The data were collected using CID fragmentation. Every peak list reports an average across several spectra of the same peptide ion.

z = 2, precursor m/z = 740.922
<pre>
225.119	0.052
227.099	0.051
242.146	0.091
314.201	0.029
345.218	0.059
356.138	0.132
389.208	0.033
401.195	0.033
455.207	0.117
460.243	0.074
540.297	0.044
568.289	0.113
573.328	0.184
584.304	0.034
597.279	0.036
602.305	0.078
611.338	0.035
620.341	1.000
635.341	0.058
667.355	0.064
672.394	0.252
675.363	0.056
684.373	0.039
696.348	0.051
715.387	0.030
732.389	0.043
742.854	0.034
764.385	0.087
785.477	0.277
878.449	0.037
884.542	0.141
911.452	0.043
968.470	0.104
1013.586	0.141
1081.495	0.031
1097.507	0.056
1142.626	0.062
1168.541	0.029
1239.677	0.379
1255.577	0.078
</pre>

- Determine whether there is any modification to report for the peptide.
  No.

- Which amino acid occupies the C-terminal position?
  R (arginine).

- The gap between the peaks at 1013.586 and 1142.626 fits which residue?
  The gap is 129.040, which matches glutamate (E), residue mass 129.043.

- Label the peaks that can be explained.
  * 345.218 = y3 +AVR
* 460.243 = y4 +D
* 573.328 = y5 +L
* 672.394 = y6 +V
* 785.477 = y7 +L
* 884.542 = y8 +V
* 1013.586 = y9 +E
* 1142.626 = y10 +E
* 1239.677 = y11 +P
* 620.341 = y11^2
* 684.373 = y12^2 +Q
* 242.146 = b2 +LQ
* 597.279 = b5 +PEE
* 696.348 = b6 +V
* 611.338 = y11-H2O^2
* 675.363 = y12-H2O^2
* 225.119 = b2-NH3
* 227.099 = PE internal
* 356.138 = PEE internal
* 455.207 = PEEV internal
* 568.289 = PEEVL internal
* 667.355 = PEEVLV internal

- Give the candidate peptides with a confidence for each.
  LQPEEVLVLDAVR - 0.99

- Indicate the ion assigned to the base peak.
  What appears at m/z 620.341 is y11^2, namely the last 11 residues (PEEVLVLDAVR), charge 2+.

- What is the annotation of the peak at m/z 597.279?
  That peak, m/z 597.279, is b5: the first 5 residues (LQPEE), charge 1+.

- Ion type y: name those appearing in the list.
  y3, y4, y5, y6, y7, y8, y9, y10, y11 and y12.